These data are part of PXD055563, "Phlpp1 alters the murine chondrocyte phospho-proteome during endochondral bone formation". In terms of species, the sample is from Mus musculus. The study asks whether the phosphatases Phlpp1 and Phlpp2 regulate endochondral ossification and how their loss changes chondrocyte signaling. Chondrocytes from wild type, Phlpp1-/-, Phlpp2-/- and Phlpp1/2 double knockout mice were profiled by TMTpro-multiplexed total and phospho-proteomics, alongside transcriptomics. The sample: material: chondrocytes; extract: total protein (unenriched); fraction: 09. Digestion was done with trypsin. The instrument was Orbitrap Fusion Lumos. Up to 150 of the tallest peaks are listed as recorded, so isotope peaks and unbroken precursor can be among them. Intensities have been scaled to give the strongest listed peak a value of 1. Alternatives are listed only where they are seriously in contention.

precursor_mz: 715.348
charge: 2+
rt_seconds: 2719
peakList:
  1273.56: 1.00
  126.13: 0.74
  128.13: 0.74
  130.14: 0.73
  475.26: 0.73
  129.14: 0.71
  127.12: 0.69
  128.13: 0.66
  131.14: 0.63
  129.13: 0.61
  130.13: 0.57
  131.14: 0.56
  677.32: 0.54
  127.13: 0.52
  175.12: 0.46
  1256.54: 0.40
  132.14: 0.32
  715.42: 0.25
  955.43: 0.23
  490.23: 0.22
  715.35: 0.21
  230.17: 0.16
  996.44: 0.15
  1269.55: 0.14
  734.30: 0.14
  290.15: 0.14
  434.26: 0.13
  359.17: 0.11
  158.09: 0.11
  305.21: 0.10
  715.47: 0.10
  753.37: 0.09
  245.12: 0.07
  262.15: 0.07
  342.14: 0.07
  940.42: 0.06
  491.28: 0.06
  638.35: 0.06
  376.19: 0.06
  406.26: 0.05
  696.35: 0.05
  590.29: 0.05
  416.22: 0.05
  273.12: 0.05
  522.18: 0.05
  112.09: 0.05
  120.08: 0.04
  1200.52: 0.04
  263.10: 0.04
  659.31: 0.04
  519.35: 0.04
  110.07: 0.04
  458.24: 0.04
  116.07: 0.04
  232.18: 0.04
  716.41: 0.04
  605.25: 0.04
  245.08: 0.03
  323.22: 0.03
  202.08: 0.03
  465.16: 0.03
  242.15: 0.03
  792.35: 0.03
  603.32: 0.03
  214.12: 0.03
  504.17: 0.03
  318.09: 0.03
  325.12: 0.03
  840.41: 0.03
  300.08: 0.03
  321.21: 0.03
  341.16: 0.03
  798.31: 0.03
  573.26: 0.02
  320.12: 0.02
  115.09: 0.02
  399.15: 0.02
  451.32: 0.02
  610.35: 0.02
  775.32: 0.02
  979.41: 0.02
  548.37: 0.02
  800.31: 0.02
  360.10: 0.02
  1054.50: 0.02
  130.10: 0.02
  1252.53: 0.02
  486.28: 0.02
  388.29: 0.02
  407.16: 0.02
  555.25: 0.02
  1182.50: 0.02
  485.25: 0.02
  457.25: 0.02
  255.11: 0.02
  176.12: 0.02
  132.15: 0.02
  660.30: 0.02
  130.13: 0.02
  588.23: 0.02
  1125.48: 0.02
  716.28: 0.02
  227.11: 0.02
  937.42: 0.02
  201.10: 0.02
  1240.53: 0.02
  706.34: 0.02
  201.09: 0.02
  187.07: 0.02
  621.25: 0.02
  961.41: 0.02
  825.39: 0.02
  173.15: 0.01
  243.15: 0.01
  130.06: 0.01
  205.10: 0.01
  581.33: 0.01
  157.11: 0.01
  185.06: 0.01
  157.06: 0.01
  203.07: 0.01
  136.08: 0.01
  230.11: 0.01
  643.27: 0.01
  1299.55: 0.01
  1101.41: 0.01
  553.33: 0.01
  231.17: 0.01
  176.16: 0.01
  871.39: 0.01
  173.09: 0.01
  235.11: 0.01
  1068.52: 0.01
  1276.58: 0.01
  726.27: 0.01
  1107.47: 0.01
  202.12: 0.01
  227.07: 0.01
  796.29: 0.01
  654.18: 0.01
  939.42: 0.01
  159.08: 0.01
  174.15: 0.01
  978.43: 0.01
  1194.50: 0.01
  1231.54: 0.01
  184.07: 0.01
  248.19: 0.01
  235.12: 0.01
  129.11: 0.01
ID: (+304.21)-EGFDSDVNSR
Reliability: very strong
Chemical formula: C53[13C]7H93N15[15N]2O23; Matched intensity: 73%; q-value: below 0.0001; Species: Mus musculus; Order not shown by the fragments: none
Fragment matches:
175.12: y_1+
262.15: y_2+
376.19: y_3+
475.26: y_4+
590.29: y_5+
677.32: y_6+
792.35: y_7+
939.42: y_8+
996.44: y_9+
434.26: b_1+
491.28: b_2+
638.35: b_3+
753.37: b_4+
840.41: b_5+
955.43: b_6+
1054.50: b_7+
157.11: y_1-H2O+
158.09: y_1-NH3+
245.12: y_2-NH3+
359.17: y_3-NH3+
457.25: y_4-H2O+
458.24: y_4-NH3+
573.26: y_5-NH3+
659.31: y_6-H2O+
660.30: y_6-NH3+
775.32: y_7-NH3+
978.43: y_9-H2O+
979.41: y_9-NH3+
937.42: b_6-H2O+
406.26: a_1+
610.35: a_3+
706.34: precursor-H2O++
715.35: precursor++
184.07: NS-H2O internal
185.06: DS-H2O internal
202.08: NS internal
203.07: DS internal
205.10: GF internal
214.12: VN internal
235.11: FD-CO internal
263.10: FD internal
300.08: DSD-H2O internal
318.09: DSD internal
320.12: GFD internal
407.16: GFDS internal
465.16: FDSD internal
112.09: R-NH3 immonium
120.08: F immonium
129.11: R immonium
305.21: tag ion
126.13: reporter ion
127.12: reporter ion
127.13: reporter ion
128.13: reporter ion
128.13: reporter ion
129.13: reporter ion
129.14: reporter ion
130.13: reporter ion
130.13: reporter ion
130.14: reporter ion
131.14: reporter ion
131.14: reporter ion
132.14: reporter ion
132.15: reporter ion
176.12: y_1+ iso1
Probably co-isolated: (+304.21)-EFDEDAEDR, 2+, precursor 715.32. Ions: y_2+ 290.15, y_4+ 490.23, b_2+ 581.33, y_5+ 605.25, b_3+ 696.35, y_6+ 734.30, b_4+ 825.39, b_5+ 940.42